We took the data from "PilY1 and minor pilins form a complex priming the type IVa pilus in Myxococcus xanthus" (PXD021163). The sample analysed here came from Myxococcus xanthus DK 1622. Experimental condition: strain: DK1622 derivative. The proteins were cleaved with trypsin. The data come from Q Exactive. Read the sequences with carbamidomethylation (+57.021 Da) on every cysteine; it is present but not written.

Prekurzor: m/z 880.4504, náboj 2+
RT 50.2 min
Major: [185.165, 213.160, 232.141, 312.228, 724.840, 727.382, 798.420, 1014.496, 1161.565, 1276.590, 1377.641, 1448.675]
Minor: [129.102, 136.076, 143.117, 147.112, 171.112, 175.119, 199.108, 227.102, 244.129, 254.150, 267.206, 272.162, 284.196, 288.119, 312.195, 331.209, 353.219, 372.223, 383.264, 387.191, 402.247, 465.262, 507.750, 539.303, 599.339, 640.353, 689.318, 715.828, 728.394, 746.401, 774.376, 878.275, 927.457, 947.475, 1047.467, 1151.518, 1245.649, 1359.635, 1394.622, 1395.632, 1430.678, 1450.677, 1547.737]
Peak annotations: 143.12 [int. VA-CO] | 171.11 [int. VA] | 175.12 [y1] | 185.17 [a2] | 213.16 [b2] | 232.14 [y2] | 254.15 [int. VAT-H2O] | 272.16 [int. VAT] | 284.20 [int. LVA] | 288.12 [int. ATD] | 312.23 [b3] | 331.21 [y3] | 383.26 [b4] | 402.25 [y4] | 507.75 [y10^2] | 539.30 [y5] | 599.34 [b6] | 640.35 [y6] | 689.32 [y13^2] | 715.83 [y14-H2O^2] | 724.84 [y14^2] | 727.38 [y7] | 728.39 [b7-H2O] | 746.40 [b7] | 774.38 [y15^2] | 798.42 [y8] | 927.46 [y9] | 1014.50 [y10] | 1161.57 [y11] | 1276.59 [y12] | 1359.64 [y13-H2O] | 1377.64 [y13] | 1448.68 [y14] | 1547.74 [y15]
Interpretation: VLVATDFSEASTHAVGR [99%]
Elemental formula: C76H122N22O26
Calculated mass: 1758.8901 Da
Mass error: -2.2 ppm
Intensity explained: 84%
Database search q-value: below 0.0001
Observed mass: 1758.886 Da
Residues the ladder does not order: V1-L2